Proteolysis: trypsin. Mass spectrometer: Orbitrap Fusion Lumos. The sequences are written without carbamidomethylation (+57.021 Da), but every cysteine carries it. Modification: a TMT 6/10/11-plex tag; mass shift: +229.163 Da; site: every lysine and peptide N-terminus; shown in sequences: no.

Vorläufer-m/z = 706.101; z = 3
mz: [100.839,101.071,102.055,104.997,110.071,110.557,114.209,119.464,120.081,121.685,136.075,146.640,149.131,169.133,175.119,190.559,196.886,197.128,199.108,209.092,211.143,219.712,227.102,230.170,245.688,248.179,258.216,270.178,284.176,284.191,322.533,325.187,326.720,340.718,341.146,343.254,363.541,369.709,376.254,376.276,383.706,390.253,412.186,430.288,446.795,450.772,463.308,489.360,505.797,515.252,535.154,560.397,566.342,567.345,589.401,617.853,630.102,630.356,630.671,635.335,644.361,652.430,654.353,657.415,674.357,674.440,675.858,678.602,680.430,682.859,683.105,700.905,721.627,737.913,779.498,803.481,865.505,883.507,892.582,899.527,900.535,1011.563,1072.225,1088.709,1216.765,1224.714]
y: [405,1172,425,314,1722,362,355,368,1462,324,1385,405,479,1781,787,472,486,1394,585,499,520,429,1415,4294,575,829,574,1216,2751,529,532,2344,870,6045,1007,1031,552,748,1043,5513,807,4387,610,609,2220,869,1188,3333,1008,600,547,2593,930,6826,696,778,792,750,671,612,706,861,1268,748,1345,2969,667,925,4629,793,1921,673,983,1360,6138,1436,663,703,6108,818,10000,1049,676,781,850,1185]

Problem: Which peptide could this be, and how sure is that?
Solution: ISHLVLPVQPENALK
Confidence in the match: confident

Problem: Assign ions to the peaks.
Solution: 101.071 imm(Q), 102.055 imm(E), 110.071 imm(H), 169.133 PV-CO internal, 197.128 PV internal, 199.108 PE-CO internal, 209.092 PE-H2O internal, 211.143 LP internal, 227.102 PE internal, 230.170 intact tag, 284.176 b3(2+), 325.187 PVQ internal, 340.718 b4(2+), 341.146 PEN internal, 343.254 b1, 376.276 y1, 390.253 b5(2+), 412.186 PENA internal, 430.288 b2, 446.795 b6(2+), 450.772 y6(2+), 489.360 y2, 505.797 y7-H2O(2+), 560.397 y3, 567.345 b3, 652.430 a4, 657.415 b10(2+), 674.440 y4, 680.430 b4, 779.498 b5, 803.481 y5, 883.507 y6-NH3, 892.582 b6, 900.535 y6, 1011.563 y7-NH3, 1088.709 b8, 1216.765 b9, 1224.714 y9

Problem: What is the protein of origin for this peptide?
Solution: Torsin-1A-interacting protein 1 (TOR1AIP1, A0ABI7WCU7), residues 595 to 609.